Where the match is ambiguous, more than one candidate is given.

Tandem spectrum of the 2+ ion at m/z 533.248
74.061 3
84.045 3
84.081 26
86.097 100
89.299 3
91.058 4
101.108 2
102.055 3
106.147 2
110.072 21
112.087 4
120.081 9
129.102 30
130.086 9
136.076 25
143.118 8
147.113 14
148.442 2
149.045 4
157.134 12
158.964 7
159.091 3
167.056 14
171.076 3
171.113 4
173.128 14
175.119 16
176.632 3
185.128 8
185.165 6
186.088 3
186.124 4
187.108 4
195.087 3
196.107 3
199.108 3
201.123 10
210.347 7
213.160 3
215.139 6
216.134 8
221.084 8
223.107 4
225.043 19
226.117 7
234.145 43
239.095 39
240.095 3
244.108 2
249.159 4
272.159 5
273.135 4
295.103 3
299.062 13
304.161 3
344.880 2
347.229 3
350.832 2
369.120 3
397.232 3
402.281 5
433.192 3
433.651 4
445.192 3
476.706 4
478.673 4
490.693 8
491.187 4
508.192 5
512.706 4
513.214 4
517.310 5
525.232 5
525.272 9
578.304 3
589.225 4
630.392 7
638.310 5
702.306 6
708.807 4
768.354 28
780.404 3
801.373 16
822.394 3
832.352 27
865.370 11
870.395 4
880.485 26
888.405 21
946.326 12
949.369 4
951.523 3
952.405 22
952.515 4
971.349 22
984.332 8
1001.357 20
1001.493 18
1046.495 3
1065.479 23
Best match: LSYIM[Oxidation]ADSK with a sodium ion in place of a proton (+21.982 Da) (unlocalised)
Assignment confidence: fairly high, 90%
From protein: Putative Copper resistance D domain protein (NCAV_1576, A0A2K5ASY5) | Residues: 676-684 | Protein's organism: Candidatus Nitrosocaldus | Precursor neutral mass: 1064.481 Da
Peak assignments: {"immonium K-17": 84.08, "immonium L/I": 86.10, "immonium K": 101.11, "y1-18": 129.10, "y1-17": 130.09, "immonium Y": 136.08, "y1": 147.11, "a2": 173.13, "b2": 201.12, "y2-18": 216.13, "y2": 234.15, "y7^2": 433.19, "y8^2": 476.71, "y5": 589.23, "y6-64": 638.31, "y6": 702.31, "b7-64": 768.35, "y7-64": 801.37, "b7": 832.35, "y7": 865.37, "y8-64": 888.41, "y8": 952.41}

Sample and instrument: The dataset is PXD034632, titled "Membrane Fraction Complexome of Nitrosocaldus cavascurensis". Sample organism: Candidatus Nitrosocaldus cavascurensis. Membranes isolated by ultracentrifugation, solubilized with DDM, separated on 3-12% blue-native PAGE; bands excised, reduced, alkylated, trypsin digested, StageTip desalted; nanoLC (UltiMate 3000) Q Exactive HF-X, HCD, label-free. Experimental condition: material: cell membrane fraction; medium: freshwater medium with 1 mM ammonium chloride and 1 mM pyruvate; setting: bioreactor batch culture at 68 °C, pH 7.0; extract: n-dodecyl-beta-D-maltoside solubilized membrane proteins, blue-native PAGE gel bands. Peptides were generated by digestion with trypsin. Fragment peaks have been charge-reduced to 1+ wherever their charge could be determined.